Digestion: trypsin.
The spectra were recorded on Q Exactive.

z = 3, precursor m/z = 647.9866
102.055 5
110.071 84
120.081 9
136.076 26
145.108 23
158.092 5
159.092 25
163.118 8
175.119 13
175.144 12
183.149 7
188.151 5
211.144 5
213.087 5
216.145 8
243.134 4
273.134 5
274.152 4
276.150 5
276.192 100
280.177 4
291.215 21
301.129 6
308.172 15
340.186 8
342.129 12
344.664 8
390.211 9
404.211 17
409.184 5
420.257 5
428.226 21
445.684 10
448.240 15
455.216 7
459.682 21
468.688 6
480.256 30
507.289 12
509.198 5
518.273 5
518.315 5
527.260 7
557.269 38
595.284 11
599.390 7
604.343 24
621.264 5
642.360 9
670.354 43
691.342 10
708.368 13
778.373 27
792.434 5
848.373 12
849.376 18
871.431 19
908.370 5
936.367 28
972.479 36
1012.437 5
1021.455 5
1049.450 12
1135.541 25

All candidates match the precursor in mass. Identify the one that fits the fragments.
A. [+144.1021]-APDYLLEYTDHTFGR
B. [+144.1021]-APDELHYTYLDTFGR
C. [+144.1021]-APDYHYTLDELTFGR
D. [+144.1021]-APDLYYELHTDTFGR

Candidate B, [+144.1021]-APDELHYTYLDTFGR. Count the b and y ions that match: 4 for A, 12 for B, 4 for C and 5 for D.

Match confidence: 99%
Assignments: 102.055 [Imm-E] | 110.071 [Imm-H] | 120.081 [Imm-F] | 136.076 [Imm-Y] | 145.108 [cleaved tag] | 158.092 [y1-17] | 175.119 [y1] | 188.151 [a1] | 213.087 [internal PD] | 216.145 [b1] | 243.134 [internal EL] | 273.134 [internal HY-28] | 301.129 [internal HY] | 342.129 [internal PDE] | 404.211 [b6^2] | 428.226 [b3] | 455.216 [internal PDEL] | 480.256 [y4] | 527.260 [b8-18^2] | 557.269 [b4] | 595.284 [y5] | 642.360 [a5] | 670.354 [b5] | 691.342 [y6-17] | 708.368 [y6] | 871.431 [y7] | 972.479 [y8] | 1135.541 [y9]